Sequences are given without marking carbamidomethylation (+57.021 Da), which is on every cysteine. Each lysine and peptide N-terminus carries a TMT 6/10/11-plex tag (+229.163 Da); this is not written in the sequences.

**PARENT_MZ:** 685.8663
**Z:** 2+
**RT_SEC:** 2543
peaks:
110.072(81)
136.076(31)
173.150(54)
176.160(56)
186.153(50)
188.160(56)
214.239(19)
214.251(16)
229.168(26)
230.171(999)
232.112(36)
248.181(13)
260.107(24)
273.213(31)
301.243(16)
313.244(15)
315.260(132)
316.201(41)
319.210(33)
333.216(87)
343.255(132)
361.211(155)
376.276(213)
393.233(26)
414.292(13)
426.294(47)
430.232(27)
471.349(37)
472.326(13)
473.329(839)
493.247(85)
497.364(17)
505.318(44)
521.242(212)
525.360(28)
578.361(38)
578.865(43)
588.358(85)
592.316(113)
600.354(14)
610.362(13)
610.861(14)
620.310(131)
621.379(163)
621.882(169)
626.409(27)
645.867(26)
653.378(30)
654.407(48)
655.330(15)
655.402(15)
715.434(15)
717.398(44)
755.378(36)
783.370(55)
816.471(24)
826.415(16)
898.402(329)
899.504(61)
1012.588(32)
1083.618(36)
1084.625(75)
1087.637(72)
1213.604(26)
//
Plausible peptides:
#1 MCVYDPK (firm)
Monoisotopic mass: 1369.7140 Da
Bond coverage: 6 of 6
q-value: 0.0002
Source protein: Kelch-like protein 40 (Klhl40, Q9D783)
Taxon: Mus musculus
Order taken from the database: none
Matched peaks: 136.076 (imm Y), 230.171 (cleaved tag), 232.112 (int CV-CO), 260.107 (int CV), 333.216 (a1), 361.211 (b1), 376.276 (y1), 473.329 (y2), 493.247 (a2), 521.242 (b2), 588.358 (y3), 592.316 (a3), 620.310 (b3), 755.378 (a4), 783.370 (b4), 898.402 (b5)

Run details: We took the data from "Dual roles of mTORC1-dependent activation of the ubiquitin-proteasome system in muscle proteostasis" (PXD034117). Taxonomy: Mus musculus. The sample: material: skeletal muscle. Proteins were subjected to digestion with trypsin. Acquisition was done on Q Exactive HF.